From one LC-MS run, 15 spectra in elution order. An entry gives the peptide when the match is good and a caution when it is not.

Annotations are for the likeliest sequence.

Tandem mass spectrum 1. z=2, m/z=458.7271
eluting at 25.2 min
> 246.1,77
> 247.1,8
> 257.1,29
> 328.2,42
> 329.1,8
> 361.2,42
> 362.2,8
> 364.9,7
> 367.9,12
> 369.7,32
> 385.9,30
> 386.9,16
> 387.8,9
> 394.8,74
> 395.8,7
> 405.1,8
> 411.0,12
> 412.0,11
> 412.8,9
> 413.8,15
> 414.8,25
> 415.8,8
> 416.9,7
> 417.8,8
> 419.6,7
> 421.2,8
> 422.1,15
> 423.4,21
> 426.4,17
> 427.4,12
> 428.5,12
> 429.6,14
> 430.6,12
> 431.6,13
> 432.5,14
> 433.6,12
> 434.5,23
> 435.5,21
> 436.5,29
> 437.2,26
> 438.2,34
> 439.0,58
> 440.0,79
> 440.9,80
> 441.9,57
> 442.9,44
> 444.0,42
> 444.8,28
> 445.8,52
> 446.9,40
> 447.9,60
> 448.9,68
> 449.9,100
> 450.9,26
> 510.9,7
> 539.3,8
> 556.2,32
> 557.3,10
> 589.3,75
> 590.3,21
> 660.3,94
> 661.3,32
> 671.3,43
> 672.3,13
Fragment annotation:
ion	m/z
y2 +AR	246.1
y3 +D	361.2
y5 +EV	589.3
y6 +A	660.3
y7 2+ +Q	394.8
y8 2+ +G	423.4
b3 +AGQ	257.1
b4 +A	328.2
b6 +EV	556.2
b7 +D	671.3
precursor-H2O 2+	449.9
y3 M+1	362.2
b6 M+1	557.3
y5 M+1	590.3
y6 M+1	661.3
b7 M+1	672.3
Candidate sequences:
1) AGQAEVDAR (0.85)
2) something unlisted (0.15)
Monoisotopic mass: 915.4410 Da; Matched intensity: 38%

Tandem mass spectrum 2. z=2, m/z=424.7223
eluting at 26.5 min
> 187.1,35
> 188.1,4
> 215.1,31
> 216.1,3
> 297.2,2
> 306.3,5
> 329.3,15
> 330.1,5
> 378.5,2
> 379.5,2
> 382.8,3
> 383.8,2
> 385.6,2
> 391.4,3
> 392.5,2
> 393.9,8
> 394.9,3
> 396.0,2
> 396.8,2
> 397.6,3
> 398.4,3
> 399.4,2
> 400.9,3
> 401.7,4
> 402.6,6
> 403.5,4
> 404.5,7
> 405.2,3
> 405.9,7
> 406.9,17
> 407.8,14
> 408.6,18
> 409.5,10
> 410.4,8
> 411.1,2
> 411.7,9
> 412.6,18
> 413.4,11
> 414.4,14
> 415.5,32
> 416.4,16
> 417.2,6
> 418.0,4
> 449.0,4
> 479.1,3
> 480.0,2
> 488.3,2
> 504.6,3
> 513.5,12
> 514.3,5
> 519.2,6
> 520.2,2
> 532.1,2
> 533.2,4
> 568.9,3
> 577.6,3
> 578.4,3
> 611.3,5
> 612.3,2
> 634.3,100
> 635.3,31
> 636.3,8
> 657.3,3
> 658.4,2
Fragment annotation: -
Candidate sequences: no confident match

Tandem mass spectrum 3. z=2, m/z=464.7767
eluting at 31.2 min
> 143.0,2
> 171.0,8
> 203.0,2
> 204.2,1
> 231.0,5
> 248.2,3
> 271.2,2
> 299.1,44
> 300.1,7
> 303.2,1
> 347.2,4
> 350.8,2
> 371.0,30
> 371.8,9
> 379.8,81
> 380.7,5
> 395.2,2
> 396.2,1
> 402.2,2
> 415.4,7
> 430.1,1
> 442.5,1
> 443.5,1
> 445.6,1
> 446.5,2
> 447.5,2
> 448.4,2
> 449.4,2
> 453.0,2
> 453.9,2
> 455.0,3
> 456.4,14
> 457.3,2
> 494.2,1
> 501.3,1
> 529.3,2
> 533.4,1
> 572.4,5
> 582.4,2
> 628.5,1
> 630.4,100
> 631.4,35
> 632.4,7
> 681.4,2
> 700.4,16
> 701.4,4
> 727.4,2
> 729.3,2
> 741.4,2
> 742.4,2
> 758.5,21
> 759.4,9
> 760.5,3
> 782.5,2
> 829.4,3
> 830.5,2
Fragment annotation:
ion	m/z
y2 +TK	248.2
y3 +V	347.2
y6 +PSV	630.4
y7 +Q	758.5
y7 2+	379.8
y8 +A	829.4
y8 2+	415.4
b2 +VA	171.0
b3 +Q	299.1
b7	681.4
y2-NH3	231.0
y7-NH3	741.4
y7-H2O 2+	371.0
y6 M+1	631.4
y7 M+1	759.4
Candidate sequences:
1) VAQPSVVTK (0.99)
Monoisotopic mass: 927.5389 Da; Matched intensity: 74%

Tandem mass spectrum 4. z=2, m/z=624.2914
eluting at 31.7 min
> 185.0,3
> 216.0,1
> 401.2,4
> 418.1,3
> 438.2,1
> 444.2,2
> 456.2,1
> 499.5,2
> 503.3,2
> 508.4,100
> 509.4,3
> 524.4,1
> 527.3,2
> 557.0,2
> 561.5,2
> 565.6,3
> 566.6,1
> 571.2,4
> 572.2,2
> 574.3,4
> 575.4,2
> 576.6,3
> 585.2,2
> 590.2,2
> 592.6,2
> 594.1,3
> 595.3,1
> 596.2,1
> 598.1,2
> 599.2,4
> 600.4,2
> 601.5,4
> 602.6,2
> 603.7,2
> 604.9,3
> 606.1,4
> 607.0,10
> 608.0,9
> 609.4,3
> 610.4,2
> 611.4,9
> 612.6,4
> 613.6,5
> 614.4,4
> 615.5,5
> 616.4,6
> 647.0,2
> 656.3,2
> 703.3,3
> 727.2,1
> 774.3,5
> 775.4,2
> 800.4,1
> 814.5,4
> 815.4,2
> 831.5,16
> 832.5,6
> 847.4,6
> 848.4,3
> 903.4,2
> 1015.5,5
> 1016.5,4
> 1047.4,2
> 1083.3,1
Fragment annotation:
ion	m/z
y5	574.3
y6 +E	703.3
y7 +A	774.3
a9	831.5
y7 M+1	775.4
Candidate sequences:
1) EGASEAEANEIK (0.90)
Monoisotopic mass: 1246.5677 Da; Matched intensity: 10%

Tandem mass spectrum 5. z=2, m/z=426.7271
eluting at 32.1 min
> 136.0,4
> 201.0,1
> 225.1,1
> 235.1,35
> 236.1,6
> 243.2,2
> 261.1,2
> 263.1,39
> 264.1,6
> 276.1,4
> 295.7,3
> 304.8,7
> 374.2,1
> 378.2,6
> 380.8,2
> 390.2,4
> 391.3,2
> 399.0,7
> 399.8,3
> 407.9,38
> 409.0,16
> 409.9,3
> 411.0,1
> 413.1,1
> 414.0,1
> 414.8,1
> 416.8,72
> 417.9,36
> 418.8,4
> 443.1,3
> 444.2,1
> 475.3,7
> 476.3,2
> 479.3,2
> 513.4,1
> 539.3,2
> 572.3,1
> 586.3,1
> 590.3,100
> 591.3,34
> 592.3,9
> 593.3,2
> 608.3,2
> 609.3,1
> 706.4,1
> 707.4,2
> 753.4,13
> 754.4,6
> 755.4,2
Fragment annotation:
ion	m/z
y5	590.3
y5 2+	295.7
y6 +Y	753.4
b2 +VY	263.1
b4 +SE	479.3
a2	235.1
Imm-Y	136.0
y5 M+1	591.3
y6 M+1	754.4
Candidate sequences:
1) VYSEINK (0.65)
2) something unlisted (0.35)

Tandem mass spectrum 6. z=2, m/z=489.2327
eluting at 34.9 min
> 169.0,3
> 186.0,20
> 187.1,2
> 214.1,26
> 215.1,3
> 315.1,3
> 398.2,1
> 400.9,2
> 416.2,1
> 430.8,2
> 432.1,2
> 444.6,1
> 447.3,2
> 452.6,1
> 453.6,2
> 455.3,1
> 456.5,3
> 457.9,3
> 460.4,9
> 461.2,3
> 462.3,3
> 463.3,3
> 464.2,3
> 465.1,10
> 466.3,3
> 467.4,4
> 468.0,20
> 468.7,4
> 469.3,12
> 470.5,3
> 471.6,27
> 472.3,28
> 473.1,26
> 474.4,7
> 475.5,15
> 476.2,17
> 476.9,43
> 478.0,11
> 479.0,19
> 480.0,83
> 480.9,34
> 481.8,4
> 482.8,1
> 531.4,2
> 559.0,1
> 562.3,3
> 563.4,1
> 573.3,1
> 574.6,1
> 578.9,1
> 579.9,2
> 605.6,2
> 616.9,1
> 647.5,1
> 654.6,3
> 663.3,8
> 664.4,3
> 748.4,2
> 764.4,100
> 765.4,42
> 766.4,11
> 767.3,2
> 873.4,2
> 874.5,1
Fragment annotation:
ion	m/z
y3 +NWK	447.3
y4 +D	562.3
y5 +T	663.3
y6 +T	764.4
b2 +NV	214.1
a2	186.0
precursor-H2O 2+	480.0
y4 M+1	563.4
y5 M+1	664.4
y6 M+1	765.4
Candidate sequences:
1) NVTTDNWK (0.30)
2) something unlisted (0.70)

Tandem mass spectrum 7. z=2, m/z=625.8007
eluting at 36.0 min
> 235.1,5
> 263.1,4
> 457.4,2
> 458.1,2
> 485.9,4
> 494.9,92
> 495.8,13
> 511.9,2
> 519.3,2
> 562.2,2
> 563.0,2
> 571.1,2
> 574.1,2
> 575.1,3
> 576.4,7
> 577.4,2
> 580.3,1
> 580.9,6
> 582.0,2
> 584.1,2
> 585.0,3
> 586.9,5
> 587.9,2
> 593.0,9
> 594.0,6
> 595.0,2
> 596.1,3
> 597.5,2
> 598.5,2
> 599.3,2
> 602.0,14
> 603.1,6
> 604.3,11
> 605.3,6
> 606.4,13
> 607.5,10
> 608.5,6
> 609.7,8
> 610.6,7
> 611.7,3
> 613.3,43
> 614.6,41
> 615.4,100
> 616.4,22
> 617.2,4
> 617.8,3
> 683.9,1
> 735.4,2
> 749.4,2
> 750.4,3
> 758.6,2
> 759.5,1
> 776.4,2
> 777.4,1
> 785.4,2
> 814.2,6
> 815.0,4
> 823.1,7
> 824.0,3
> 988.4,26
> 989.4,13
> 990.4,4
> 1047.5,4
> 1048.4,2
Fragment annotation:
ion	m/z
y4	519.3
y6 +KE	776.4
y8 +PD	988.4
y8 2+	494.9
y9 2+ +Y	576.4
b2 +VY	263.1
b8	1047.5
a2	235.1
y6 M+1	777.4
y8 M+1	989.4
b8 M+1	1048.4
Candidate sequences:
1) VYPDKEWEGK (0.40)
2) something unlisted (0.60)

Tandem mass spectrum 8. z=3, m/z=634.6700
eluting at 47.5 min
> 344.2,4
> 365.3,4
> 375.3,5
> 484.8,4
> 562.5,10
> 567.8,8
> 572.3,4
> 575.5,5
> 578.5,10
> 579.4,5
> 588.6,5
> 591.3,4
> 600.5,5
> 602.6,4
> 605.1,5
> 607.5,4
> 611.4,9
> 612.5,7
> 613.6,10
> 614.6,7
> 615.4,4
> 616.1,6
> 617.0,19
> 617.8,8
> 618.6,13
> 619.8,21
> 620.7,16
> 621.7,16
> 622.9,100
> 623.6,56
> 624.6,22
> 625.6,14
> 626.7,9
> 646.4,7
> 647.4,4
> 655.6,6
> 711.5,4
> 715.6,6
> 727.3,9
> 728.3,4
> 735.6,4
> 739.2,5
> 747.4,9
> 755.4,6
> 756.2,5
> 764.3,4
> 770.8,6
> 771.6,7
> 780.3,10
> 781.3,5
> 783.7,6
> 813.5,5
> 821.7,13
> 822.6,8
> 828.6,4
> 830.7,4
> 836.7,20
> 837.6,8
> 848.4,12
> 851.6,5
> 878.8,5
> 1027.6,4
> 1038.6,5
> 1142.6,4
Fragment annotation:
ion	m/z
y3 +DLK	375.3
y6 +ATV	646.4
y7 +T	747.4
y8 +T	848.4
b3 +IET	344.2
b7	727.3
b12 2+	578.5
b13-H2O 2+	619.8
b8-H2O or y16 2+	780.3
y6 M+1	647.4
b7 M+1	728.3
Candidate sequences:
1) IETPATNAAGQTTATVDLK (0.99)
Monoisotopic mass: 1900.9742 Da; Matched intensity: 15%

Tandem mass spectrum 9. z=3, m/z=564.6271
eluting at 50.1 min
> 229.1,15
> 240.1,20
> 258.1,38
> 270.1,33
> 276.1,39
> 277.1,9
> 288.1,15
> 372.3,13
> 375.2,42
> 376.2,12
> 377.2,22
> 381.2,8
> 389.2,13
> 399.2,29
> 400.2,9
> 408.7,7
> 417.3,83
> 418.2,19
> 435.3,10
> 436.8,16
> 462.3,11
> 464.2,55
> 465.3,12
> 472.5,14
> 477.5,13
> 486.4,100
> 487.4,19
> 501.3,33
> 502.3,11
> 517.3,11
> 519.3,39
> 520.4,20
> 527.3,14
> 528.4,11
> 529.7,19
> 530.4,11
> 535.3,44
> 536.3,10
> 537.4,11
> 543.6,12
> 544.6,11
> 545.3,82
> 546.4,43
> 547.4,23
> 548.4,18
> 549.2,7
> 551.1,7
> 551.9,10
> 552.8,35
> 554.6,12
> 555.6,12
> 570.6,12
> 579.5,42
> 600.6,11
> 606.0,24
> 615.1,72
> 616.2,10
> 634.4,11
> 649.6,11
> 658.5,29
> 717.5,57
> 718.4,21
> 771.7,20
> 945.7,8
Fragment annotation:
ion	m/z
y3 +SDR	377.2
y4 +S	464.2
y5 +A	535.3
y6 +V	634.4
b4	501.3
b10 2+	579.5
b11 2+ +A	615.1
b12 2+ +S	658.5
y5-H2O	517.3
b11-H2O 2+	606.0
b12-H2O 2+	649.6
b4 M+1	502.3
y5 M+1	536.3
Candidate sequences:
1) LSHYITLTEVASSDR (0.90)
Monoisotopic mass: 1690.8526 Da; Matched intensity: 25%

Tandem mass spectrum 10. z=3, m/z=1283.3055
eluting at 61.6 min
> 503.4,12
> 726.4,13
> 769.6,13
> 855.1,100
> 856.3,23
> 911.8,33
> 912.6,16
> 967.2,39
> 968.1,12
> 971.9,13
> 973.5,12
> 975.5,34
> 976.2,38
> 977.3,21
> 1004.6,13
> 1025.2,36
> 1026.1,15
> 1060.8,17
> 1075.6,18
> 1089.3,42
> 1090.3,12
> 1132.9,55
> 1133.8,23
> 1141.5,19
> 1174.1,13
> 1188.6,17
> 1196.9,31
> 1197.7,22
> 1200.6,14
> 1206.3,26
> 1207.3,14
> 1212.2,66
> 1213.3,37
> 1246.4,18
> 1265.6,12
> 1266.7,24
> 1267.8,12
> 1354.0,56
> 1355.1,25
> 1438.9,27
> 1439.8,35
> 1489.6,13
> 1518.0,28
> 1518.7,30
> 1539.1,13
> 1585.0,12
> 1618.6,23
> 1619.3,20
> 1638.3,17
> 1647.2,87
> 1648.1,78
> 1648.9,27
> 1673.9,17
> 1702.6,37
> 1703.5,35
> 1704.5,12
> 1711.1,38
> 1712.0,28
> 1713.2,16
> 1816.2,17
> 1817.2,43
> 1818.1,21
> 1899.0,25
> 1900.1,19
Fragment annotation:
ion	m/z
y5	503.4
y9	1004.6
y10 +A	1075.6
y14 2+	769.6
y16 2+ +GN	855.1
y17 2+ +I	911.8
y18 2+ +Q	975.5
y19 2+ +V	1025.2
y20 2+ +A	1060.8
y21 2+ +G	1089.3
y22 2+ +S	1132.9
y23 2+ +Q	1196.9
y24 2+ +V	1246.4
y26 2+ +SQ	1354.0
y28 2+ +GL	1438.9
y29 2+ +T	1489.6
y30 2+ +G	1518.0
y33 2+ +GGS	1618.6
y34 2+ +G	1647.2
y35 2+ +Q	1711.1
y36 3+ +V	1174.1
y37 2+ +N	1817.2
y37 3+	1212.2
b17	1585.0
b21	1899.0
b37 2+	1816.2
b16-NH3	1439.8
b21 M+1	1900.1
Candidate sequences:
1) TINVQGGGSGTGLSQVQSGAVQIGNSDLFAEEKDGIDAK (0.99)
Monoisotopic mass: 3846.8872 Da; Matched intensity: 53%

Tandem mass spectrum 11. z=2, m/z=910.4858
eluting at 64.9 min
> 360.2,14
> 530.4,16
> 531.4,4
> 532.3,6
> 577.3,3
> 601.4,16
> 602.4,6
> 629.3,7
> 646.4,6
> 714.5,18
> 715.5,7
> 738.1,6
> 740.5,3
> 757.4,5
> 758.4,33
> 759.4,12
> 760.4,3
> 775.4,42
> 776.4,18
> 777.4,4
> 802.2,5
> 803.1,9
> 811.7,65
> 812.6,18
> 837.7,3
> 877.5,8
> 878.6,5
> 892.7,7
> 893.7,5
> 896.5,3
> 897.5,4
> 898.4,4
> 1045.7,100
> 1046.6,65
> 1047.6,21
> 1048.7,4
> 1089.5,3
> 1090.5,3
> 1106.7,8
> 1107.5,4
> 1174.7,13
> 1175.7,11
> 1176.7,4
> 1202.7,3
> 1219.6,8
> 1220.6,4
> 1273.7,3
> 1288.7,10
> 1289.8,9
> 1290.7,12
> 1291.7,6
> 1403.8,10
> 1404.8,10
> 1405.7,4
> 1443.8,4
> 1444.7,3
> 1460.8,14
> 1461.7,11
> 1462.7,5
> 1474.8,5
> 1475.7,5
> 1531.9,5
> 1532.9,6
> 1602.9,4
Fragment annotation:
ion	m/z
y14	1474.8
y14 2+	738.1
b12-H2O	1273.7
b14-H2O	1443.8
a7	775.4
y14 M+1	1475.7
Candidate sequences:
1) TDESQIESKTATGIIVK (0.40)
2) something unlisted (0.60)

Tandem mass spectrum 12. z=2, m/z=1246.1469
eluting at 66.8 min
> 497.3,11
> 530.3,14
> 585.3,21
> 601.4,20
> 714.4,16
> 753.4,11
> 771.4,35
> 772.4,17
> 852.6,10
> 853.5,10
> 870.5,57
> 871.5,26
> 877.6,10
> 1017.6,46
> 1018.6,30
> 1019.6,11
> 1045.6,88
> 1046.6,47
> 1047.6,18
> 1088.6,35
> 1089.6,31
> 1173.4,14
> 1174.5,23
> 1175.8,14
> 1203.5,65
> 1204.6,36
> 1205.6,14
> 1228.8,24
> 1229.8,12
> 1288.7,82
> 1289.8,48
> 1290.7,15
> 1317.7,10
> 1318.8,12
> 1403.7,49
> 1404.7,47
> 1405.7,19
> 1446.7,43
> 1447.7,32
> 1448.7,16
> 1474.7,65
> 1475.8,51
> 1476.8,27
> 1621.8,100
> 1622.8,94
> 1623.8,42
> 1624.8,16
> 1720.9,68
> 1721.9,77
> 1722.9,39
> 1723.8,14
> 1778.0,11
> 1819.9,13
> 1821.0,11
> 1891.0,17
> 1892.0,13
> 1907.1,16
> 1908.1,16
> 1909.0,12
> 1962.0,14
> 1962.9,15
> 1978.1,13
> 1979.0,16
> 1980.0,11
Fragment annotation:
ion	m/z
y6	530.3
y7 +A	601.4
y8 +L	714.4
y9 +Y	877.6
y11 +PA	1045.6
y12 +E	1174.5
y13 +N	1288.7
y14 +D	1403.7
y15 +A	1474.7
y16 +F	1621.8
y17 +V	1720.9
y18 +V	1819.9
y19 +S	1907.1
y20 +A	1978.1
b6	585.3
b8 +SV	771.4
b9 +V	870.5
b10 +F	1017.6
b11 +A	1088.6
b12 +D	1203.5
b13 +N	1317.7
b14 +E	1446.7
b17 +PAY	1778.0
b18 +L	1891.0
b19 +A	1962.0
b24 2+	1173.4
b5-NH3	497.3
b8-H2O	753.4
b9-NH3	853.5
b8 M+1	772.4
b9 M+1	871.5
b10 M+1	1018.6
y11 M+1	1046.6
b11 M+1	1089.6
b12 M+1	1204.6
y13 M+1	1289.8
y14 M+1	1404.7
b14 M+1	1447.7
y15 M+1	1475.8
y16 M+1	1622.8
y17 M+1	1721.9
y18 M+1	1821.0
b18 M+1	1892.0
y19 M+1	1908.1
b19 M+1	1962.9
y20 M+1	1979.0
Candidate sequences:
1) GKDNVASVVFADNEPAYLAGIAAAK (0.99)
Monoisotopic mass: 2490.2755 Da; Matched intensity: 83%

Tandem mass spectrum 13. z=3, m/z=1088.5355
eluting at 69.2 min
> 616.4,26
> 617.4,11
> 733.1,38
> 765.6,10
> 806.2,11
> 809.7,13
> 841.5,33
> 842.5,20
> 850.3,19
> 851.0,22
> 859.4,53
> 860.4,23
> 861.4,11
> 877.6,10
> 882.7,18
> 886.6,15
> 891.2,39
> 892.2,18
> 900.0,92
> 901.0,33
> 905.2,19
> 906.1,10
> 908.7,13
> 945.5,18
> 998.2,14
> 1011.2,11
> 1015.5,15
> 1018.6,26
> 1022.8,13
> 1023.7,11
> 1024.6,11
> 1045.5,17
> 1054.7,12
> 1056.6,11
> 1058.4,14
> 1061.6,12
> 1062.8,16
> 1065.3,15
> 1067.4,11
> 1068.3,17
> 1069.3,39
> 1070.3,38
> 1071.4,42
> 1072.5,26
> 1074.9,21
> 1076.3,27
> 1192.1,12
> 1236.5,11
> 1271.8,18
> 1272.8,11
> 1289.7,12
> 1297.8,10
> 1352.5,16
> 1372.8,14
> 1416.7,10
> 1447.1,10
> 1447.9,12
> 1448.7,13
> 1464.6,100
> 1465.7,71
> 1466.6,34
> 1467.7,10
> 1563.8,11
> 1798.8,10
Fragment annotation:
ion	m/z
y13	1464.6
y13 2+	733.1
y14 +V	1563.8
b17 2+	851.0
y13 M+1	1465.7
Candidate sequences:
1) FGNHLAEATVYANAVAAVPVSAINYSEDELK (0.60)
2) something unlisted (0.40)

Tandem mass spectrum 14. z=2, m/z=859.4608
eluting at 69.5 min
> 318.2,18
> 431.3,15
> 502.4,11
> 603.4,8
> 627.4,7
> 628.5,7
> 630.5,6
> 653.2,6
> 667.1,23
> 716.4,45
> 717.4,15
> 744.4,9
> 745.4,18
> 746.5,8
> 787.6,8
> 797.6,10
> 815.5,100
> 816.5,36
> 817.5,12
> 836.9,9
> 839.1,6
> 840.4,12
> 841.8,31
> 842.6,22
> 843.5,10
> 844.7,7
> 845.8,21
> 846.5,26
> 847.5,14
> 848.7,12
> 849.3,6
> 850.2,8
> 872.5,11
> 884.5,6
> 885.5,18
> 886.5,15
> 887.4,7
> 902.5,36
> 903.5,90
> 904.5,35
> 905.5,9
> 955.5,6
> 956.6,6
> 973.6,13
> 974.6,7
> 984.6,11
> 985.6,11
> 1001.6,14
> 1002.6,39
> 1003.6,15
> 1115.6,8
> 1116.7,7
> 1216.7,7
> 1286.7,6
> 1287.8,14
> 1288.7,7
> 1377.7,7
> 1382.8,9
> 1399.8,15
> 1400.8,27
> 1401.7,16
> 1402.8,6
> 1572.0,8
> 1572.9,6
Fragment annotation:
ion	m/z
y4	502.4
y6 +GA	630.5
y7 +D	745.4
y9 +TG	903.5
y13	1287.8
b4	431.3
b7 +LTV	744.4
b8 +A	815.5
b10 +TG	973.6
b13 +DGA	1216.7
b16 +IEL	1572.0
y9-H2O	885.5
b6-H2O	627.4
b6-NH3	628.5
b10-H2O	955.5
a7	716.4
y7 M+1	746.5
b8 M+1	816.5
y9 M+1	904.5
y13 M+1	1288.7
b16 M+1	1572.9
Candidate sequences:
1) TKNSLTVATGDGAIELK (0.85)
2) something unlisted (0.15)
Monoisotopic mass: 1716.9258 Da; Matched intensity: 45%

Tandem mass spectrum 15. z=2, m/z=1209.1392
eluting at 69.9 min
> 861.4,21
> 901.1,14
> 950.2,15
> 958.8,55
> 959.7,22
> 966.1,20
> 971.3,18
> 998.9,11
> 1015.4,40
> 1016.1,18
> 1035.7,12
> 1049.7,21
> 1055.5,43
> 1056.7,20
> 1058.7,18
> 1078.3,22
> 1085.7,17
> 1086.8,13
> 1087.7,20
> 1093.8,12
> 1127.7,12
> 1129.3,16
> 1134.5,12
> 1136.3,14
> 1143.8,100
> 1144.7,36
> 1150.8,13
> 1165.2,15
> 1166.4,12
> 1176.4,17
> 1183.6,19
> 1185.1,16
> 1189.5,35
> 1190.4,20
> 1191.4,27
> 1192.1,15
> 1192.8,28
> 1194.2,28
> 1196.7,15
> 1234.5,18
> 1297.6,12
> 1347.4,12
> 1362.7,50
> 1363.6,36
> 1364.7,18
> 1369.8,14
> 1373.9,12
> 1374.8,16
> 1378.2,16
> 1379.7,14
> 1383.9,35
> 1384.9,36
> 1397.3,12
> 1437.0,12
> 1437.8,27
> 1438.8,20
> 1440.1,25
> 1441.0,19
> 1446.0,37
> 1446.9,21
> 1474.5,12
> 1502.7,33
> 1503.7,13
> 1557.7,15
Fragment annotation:
ion	m/z
y10	1055.5
y11 +Q	1183.6
b10	1035.7
b13 +AQQ	1362.7
b19 2+	1015.4
b22 2+ +SGL	1143.8
y9 or b18 2+	958.8
y10 M+1	1056.7
b13 M+1	1363.6
Candidate sequences:
1) VFVGGEHTHAAQQPEVLDISGLI (0.90)
Monoisotopic mass: 2416.2387 Da; Matched intensity: 27%

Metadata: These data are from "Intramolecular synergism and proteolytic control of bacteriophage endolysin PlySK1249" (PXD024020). The study's record names Streptococcus agalactiae FSL S3-026 and Streptococcus dysgalactiae subsp. equisimilis SK1249. Peptidoglycan digests were filtered (5 kDa) and C18-desalted; gel bands and FASP-digested fractions were trypsin-digested. Nano-LC C18 reversed phase, data-dependent HCD on Q Exactive Plus or Orbitrap Fusion. Protease: trypsin. Fragment masses are of low resolution, good to about 0.5 m/z.